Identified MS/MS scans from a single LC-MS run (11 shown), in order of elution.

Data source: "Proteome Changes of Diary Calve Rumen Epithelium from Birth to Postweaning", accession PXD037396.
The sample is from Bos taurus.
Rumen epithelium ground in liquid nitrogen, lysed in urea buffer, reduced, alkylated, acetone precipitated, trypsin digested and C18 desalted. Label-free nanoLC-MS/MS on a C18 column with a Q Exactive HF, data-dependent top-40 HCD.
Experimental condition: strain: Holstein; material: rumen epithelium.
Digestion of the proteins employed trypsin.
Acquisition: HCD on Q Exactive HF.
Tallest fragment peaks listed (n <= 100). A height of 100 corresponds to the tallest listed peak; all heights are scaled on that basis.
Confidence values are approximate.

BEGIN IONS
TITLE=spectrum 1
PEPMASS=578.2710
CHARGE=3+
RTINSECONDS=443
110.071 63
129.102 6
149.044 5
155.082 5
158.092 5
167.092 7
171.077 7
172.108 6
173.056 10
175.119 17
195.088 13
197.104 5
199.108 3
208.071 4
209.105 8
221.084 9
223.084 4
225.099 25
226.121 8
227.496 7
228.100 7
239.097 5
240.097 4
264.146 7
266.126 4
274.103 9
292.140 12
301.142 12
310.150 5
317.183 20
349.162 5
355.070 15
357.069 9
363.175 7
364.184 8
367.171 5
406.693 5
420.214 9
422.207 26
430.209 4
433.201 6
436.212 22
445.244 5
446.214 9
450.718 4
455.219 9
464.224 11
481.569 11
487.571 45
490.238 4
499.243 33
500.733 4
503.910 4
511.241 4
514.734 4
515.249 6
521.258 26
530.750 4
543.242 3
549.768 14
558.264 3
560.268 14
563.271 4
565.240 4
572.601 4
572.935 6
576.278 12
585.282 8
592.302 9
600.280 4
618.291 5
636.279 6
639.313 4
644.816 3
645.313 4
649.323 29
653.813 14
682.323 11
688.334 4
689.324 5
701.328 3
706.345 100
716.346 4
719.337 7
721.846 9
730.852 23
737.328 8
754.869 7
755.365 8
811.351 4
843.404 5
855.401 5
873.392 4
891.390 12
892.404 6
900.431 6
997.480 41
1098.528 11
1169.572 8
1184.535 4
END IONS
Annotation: y1 175.119, y5 560.268, y8 855.401, y11 1184.535, y13^2+ 706.345, y14^2+ 754.869, b2 225.099, b9^2+ 490.238, y1-NH3 158.092, y5-NH3 543.242, y7-NH3 737.328, b6-H2O 645.313, b7-NH3^2+ 367.171, a2 197.104, parent-NH3^3+ 572.601, int. GHA 266.126, int. HPQ 363.175, imm. H 110.071, parent-NH3^3+ iso1 572.935, y14^2+ iso1 755.365
Likeliest peptide: SHPQVNSQTGHAQGER (90%)
Mass error: -7.2 ppm | Share of listed intensity explained: 29% | Bonds covered: 7 of 15

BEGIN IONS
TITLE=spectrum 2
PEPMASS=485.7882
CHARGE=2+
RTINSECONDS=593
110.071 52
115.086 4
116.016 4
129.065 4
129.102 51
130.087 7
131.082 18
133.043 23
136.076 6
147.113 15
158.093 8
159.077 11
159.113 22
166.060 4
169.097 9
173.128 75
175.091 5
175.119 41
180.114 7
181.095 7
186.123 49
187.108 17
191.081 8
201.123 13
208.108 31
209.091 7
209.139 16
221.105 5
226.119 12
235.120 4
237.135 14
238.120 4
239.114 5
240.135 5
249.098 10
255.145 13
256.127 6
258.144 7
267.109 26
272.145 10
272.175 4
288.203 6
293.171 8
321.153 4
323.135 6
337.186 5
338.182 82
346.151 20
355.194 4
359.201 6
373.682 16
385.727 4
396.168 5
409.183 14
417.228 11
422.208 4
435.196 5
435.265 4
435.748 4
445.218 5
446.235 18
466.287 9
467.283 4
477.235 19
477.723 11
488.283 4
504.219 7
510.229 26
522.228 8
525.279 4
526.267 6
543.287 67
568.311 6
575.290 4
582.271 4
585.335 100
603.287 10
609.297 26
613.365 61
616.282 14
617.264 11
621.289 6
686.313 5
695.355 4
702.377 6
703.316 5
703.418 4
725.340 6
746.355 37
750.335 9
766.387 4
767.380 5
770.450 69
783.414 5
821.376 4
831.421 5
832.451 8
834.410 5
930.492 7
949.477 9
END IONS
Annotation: y1 175.119, y4 488.283, y5 585.335, y5^2+ 293.171, y7 770.450, y7^2+ 385.727, y8^2+ 435.265, b2 201.123, b3 258.144, y1-NH3 158.093, y5-NH3 568.311, b3-H2O 240.135, a2 173.128
Likeliest peptide: TVGKPALER (98%)
Mass error: +1.2 ppm | Share of listed intensity explained: 23% | Bonds covered: 6 of 8
Looks chimeric with: EHPASVEC(cam)PSSPR (3+, m/z 484.89): b2 267.109, y3 359.201, b4 435.196, y4 446.235, b5 522.228, y5 543.287, y6 703.316

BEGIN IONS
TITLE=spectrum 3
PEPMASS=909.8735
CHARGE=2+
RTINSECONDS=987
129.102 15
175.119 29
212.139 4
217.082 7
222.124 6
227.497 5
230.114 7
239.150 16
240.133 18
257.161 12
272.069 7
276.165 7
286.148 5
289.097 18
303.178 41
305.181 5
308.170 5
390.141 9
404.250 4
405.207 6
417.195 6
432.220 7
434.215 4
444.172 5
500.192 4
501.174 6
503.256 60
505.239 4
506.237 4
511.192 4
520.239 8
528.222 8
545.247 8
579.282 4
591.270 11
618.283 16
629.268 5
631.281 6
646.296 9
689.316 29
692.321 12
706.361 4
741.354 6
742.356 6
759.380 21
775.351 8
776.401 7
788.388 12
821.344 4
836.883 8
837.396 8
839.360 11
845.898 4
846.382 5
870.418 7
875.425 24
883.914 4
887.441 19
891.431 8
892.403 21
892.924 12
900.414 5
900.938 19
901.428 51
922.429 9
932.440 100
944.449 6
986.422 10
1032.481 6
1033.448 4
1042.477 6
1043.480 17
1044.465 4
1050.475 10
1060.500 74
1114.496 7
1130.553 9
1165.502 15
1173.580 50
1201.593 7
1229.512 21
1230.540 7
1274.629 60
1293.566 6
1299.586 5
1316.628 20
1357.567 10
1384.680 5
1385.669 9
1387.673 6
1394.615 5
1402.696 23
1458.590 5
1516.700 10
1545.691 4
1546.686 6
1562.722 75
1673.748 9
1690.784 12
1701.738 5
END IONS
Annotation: y1 175.119, y2 276.165, y3 405.207, y4 520.239, y5 591.270, y6 692.321, y7 839.360, y8 986.422, y9 1114.496, y10 1229.512, y11 1357.567, y12 1458.590, y7-H2O 821.344, y8-CH4SO 922.429, y11-CH4SO 1293.566, y12-CH4SO 1394.615, b5-H2O 444.172
Likeliest peptide: GSSETQDQFM(ox)TADETR (90%)
Mass error: -2.7 ppm | Share of listed intensity explained: 12% | Bonds covered: 12 of 15

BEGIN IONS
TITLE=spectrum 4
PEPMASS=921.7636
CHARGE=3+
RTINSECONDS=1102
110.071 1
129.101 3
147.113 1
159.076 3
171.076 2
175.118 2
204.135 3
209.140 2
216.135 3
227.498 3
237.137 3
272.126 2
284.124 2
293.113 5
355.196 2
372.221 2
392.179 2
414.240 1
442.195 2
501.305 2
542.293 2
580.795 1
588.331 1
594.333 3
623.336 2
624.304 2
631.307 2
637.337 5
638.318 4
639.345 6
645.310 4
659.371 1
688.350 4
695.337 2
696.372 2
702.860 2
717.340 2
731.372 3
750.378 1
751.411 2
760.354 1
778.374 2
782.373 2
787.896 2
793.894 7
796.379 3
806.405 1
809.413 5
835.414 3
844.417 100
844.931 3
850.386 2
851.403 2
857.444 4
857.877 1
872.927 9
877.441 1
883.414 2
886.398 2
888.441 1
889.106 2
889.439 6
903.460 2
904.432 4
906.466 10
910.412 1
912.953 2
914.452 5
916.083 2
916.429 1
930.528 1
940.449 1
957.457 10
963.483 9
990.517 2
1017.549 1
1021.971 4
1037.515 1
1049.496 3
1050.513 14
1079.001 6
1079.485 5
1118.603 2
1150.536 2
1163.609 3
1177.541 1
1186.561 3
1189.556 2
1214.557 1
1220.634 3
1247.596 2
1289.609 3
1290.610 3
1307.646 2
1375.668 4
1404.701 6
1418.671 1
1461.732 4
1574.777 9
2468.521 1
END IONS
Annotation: y1 175.118, y5 594.333, y11^2+ 637.337, y13^2+ 750.378, y14^2+ 793.894, y15^2+ 851.403, y17^2+ 957.457, y18^2+ 1021.971, y19^2+ 1079.001, y21^2+ 1186.561, b2 293.113, b3 392.179, b7 850.386, y21-H2O^2+ 1177.541, parent-NH3^3+ 916.083
Likeliest peptide: YEVSKNEPDDSPEPAERPEPPQPR (90%)
Mass error: -3.4 ppm | Share of listed intensity explained: 13% | Bonds covered: 11 of 23

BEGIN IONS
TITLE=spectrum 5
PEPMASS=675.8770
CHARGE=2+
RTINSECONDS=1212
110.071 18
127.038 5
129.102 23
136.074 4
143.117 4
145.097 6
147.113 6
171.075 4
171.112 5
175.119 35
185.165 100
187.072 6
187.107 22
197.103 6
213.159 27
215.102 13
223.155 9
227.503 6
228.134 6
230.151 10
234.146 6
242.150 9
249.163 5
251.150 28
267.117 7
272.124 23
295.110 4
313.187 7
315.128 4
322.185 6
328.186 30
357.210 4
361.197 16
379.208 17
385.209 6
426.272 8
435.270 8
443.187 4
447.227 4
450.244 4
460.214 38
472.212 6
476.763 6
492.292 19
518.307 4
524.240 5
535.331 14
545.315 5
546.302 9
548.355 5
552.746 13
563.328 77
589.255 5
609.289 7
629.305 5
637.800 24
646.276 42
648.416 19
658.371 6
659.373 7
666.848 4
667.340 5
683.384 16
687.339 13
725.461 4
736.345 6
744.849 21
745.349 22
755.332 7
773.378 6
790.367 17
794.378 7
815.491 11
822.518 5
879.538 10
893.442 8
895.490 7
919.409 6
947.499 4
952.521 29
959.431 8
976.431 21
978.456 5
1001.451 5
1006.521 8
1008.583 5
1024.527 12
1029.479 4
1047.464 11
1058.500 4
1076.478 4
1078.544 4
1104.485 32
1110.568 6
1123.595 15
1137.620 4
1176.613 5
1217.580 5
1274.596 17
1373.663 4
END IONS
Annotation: y1 175.119, y7 725.461, y8 822.518, y9 879.538, y10 1008.583, y11 1137.620, b4 472.212, b8 794.378, b9 893.442, b9^2+ 447.227, b10 1006.521, b2-NH3 197.103
Likeliest peptide: GREEGPPAVIVAR (90%)
Mass error: -1.6 ppm | Share of listed intensity explained: 9% | Bonds covered: 9 of 12

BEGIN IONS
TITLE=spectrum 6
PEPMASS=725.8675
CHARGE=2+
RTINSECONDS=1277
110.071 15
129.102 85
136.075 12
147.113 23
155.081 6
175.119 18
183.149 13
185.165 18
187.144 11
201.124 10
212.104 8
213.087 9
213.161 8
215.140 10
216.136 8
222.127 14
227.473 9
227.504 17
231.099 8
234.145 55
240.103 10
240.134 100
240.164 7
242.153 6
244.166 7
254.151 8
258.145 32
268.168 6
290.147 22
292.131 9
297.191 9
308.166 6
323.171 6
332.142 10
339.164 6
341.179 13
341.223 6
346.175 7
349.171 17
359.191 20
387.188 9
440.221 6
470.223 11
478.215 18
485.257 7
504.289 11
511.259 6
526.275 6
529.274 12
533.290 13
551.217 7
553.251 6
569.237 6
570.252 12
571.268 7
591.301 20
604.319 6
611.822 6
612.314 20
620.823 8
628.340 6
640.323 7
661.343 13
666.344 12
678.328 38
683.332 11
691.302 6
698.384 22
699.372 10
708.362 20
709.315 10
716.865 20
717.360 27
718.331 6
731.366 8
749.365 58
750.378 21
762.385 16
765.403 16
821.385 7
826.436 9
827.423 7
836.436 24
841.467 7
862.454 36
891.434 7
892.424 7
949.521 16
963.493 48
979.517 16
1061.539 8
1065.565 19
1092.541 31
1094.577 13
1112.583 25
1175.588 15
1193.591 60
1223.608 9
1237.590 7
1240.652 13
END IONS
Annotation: y1 147.113, y2 234.145, y3 349.171, y4 478.215, y5 591.301, y6 678.328, y7 749.365, y8 862.454, y9 963.493, y10 1092.541, y11 1193.591, y12^2+ 661.343, b2 258.145, b3 359.191, y1-H2O 129.102, y2-H2O 216.136, y3-NH3 332.142, y7-H2O 731.366, y11-H2O 1175.588, b2-H2O 240.134, b3-H2O 341.179, b4-H2O 470.223, b5-H2O 571.268, parent-H2O^2+ 716.865, parent-NH3^2+ 717.360, int. TL-CO 187.144, int. SL 201.124, int. TE-H2O 213.087, int. TL 215.140, int. TE 231.099
Likeliest peptide: EKTETLASLEDSK (99%)
Mass error: +0.4 ppm | Share of listed intensity explained: 52% | Bonds covered: 12 of 12

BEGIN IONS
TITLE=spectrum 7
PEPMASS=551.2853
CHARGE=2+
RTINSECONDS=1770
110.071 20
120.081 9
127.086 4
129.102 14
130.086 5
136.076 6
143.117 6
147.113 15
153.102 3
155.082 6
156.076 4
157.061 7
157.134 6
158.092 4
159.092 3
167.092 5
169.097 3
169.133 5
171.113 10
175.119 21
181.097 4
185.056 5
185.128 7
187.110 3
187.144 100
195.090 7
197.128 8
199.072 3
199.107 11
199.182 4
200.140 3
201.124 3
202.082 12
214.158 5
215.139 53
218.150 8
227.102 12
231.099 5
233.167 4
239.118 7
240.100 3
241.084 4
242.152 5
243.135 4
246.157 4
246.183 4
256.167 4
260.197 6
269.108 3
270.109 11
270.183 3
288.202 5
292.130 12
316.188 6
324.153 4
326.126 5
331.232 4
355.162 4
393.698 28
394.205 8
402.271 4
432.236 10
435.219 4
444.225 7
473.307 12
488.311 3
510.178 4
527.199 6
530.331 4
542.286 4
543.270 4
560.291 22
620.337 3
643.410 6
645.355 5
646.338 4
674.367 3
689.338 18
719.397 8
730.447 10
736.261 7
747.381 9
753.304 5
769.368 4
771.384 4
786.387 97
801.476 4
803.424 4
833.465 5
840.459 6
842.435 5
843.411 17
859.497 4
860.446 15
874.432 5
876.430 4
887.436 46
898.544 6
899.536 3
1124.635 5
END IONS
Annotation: y1 175.119, y2 246.157, y3 432.236, y4 560.291, y5 689.338, y6 786.387, y6^2+ 393.698, y7 887.436, y7^2+ 444.225, b2 215.139, b3 316.188, b5 542.286, y1-NH3 158.092, y4-NH3 543.270, y6-NH3 769.368, y7-H2O^2+ 435.219, b2-H2O 197.128, a2 187.144, int. TP-CO 171.113, int. TP-H2O 181.097, int. TP 199.107, int. PE 227.102, int. PEQ 355.162, imm. W 159.092
Likeliest peptide: TLTPEQWAR (99%)
Mass error: -4.9 ppm | Share of listed intensity explained: 51% | Bonds covered: 7 of 8
Looks chimeric with: SNMGHPEPASGLAALAK (3+, m/z 550.95): y1 147.113, b2 202.082, y2 218.150, y3 331.232, y4 402.271, y5 473.307, y7 643.410, y8 730.447, b7 753.304, y12 1124.635

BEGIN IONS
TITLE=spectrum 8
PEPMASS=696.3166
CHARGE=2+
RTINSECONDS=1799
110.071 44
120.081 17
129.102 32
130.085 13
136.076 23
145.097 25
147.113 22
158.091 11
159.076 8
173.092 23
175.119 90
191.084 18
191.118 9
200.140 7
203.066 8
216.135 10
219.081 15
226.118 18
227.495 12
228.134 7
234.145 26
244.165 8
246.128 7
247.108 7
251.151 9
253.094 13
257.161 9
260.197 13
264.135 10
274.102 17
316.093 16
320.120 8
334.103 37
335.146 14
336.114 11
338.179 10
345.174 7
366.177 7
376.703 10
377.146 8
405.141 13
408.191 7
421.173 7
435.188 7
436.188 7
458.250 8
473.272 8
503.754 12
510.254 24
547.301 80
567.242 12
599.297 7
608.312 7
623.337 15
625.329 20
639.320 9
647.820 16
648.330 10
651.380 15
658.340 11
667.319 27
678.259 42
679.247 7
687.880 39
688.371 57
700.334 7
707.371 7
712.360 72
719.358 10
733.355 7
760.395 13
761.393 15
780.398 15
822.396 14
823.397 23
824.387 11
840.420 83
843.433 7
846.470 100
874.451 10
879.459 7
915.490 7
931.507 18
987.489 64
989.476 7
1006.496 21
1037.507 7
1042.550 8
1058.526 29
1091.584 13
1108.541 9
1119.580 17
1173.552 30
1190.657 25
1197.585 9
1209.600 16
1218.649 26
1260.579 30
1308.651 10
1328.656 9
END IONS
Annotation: y1 175.119, y2 338.179, y5 625.329, y6 712.360, y7 840.420, y8 987.489, y9 1058.526, y10 1173.552, y11 1260.579, b2 219.081, b3 334.103, b4 405.141, y1-NH3 158.091, y7-NH3 823.397, b3-H2O 316.093, a2 191.084, a4 377.146, int. SDA 274.102, int. SDAF 421.173, imm. F 120.081, imm. Y 136.076
Likeliest peptide: MSDAFQSSSIYR (99%)
Mass error: -0.0 ppm | Share of listed intensity explained: 34% | Bonds covered: 9 of 11
Looks chimeric with: TANKDHLVTAYNHLFESK (3+, m/z 696.69): y1 147.113, b2 173.092, y2 234.145, y4 510.254, y5 623.337, b6 667.319, y6 760.395, b7 780.398, y8 1037.507, y9 1108.541, y11 1308.651, b12 1328.656

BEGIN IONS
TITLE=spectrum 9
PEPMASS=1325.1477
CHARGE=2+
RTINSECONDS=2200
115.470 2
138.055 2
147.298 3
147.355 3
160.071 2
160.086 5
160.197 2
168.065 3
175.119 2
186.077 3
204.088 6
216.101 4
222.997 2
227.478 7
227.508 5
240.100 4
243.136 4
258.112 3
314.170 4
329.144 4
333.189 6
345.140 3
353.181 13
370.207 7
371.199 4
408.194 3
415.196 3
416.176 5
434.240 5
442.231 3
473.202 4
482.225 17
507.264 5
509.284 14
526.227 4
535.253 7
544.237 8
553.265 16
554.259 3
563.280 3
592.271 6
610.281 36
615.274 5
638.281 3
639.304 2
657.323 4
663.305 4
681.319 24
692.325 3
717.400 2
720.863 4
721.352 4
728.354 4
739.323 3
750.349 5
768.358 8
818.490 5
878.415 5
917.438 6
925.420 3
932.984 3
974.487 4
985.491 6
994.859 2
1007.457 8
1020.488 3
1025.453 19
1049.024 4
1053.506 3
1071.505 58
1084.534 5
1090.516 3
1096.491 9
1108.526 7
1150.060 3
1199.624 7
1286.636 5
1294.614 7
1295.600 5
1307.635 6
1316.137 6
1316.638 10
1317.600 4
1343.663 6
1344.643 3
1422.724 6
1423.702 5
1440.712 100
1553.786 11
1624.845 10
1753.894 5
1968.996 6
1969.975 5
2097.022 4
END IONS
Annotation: y2 333.189, y3 434.240, y4 563.280, y5 692.325, y8 917.438, y10 1071.505, y11 1199.624, y12 1286.636, y13 1343.663, y14 1440.712, y14^2+ 720.863, y15 1553.786, y16 1624.845, y17 1753.894, y19 1968.996, y20^2+ 1020.488, y21 2097.022, y21^2+ 1049.024, y22^2+ 1084.534, b2 240.100, b3 353.181, b4 482.225, b5 553.265, b6 610.281, b7 681.319, b8 768.358, b10 1025.453, b11 1096.491, b23^2+ 1108.526, y10-H2O 1053.506, y14-H2O 1422.724, y14-NH3 1423.702, b5-H2O 535.253, b6-H2O 592.271, b7-H2O 663.305, b8-H2O 750.349, b9-H2O 878.415, b10-H2O 1007.457, b24-H2O^2+ 1150.060, parent-H2O^2+ 1316.137, parent-NH3^2+ 1316.638, int. LE 243.136, int. LEA 314.170, int. QEA 329.144, int. SQE 345.140, int. PGSK 370.207, int. ASQE 416.176, int. QLEA 442.231
Likeliest peptide: (pyro)-QQLEAGASQEALPGSKPGPGAEETWK (99%)
Mass error: +3.4 ppm | Share of listed intensity explained: 73% | Bonds covered: 20 of 25

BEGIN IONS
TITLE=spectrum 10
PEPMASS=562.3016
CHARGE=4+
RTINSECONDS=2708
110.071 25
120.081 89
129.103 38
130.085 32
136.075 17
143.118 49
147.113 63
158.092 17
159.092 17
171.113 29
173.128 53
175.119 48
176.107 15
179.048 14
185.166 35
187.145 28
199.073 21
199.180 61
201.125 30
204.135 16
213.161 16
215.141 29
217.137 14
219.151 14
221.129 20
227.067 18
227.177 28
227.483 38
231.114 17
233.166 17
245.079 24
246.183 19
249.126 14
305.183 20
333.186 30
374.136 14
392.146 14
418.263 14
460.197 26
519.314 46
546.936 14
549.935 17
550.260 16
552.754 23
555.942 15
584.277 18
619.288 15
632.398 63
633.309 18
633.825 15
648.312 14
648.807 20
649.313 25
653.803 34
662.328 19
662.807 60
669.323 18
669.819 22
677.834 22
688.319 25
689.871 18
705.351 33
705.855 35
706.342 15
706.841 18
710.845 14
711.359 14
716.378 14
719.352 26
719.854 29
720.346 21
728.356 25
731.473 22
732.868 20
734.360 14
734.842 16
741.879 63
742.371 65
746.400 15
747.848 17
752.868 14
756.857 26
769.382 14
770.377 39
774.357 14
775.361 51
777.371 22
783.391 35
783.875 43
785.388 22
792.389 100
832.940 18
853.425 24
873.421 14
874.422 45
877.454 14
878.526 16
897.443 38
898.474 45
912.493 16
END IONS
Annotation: y1 147.113, y6 716.378, y7 853.425, y12^2+ 689.871, y13^2+ 746.400, b2 171.113, y1-H2O 129.103, y1-NH3 130.085, a2 143.118, imm. H 110.071
Likeliest peptide: GLLVNEEILGNQIHMHVTTK (90%)
Mass error: -5.2 ppm | Share of listed intensity explained: 11% | Bonds covered: 6 of 19

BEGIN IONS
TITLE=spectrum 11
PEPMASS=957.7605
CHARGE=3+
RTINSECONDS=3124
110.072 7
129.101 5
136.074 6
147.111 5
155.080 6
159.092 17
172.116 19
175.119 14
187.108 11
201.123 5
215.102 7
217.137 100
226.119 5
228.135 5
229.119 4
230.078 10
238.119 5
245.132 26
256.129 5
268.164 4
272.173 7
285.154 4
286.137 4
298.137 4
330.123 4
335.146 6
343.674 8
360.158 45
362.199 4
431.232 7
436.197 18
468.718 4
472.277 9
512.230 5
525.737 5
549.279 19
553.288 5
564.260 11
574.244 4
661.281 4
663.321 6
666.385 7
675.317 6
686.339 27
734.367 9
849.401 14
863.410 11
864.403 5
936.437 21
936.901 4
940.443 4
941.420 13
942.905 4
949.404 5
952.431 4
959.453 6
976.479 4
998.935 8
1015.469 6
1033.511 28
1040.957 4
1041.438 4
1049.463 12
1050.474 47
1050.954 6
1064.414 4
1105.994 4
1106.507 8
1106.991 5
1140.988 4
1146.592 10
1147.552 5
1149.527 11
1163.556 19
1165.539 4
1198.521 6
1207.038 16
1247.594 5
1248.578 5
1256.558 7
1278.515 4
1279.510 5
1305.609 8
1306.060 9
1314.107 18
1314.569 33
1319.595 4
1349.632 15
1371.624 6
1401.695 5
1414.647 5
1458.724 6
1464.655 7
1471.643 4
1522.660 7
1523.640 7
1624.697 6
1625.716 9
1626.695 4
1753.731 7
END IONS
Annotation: y1 175.119, y2 335.146, y3 436.197, y4 549.279, y5 686.339, y5^2+ 343.674, y6 849.401, y7 936.437, y7^2+ 468.718, y8 1050.474, y8^2+ 525.737, y9 1163.556, y10 1349.632, y10^2+ 675.317, y11 1464.655, y12 1624.697, y13 1753.731, y14^2+ 941.420, y15^2+ 998.935, y16^2+ 1049.463, y17^2+ 1105.994, y18^2+ 1149.527, y19^2+ 1207.038, y20^2+ 1256.558, b2 245.132, b3 360.158, b5 574.244, b6 661.281, b11 1247.594, b13 1522.660, y16-NH3^2+ 1040.957, y18-NH3^2+ 1140.988, y19-NH3^2+ 1198.521, a2 217.137, int. DV-CO 187.108, int. SL 201.123, int. DV 215.102, int. LN 228.135, int. ID 229.119, int. HLTC(cam) 512.230, imm. H 110.072, imm. Y 136.074, imm. W 159.092
Likeliest peptide: MIDVDSLTDKEC(cam)DWLNSYHLTC(cam)R (99%)
Mass error: -2.7 ppm | Share of listed intensity explained: 59% | Bonds covered: 21 of 22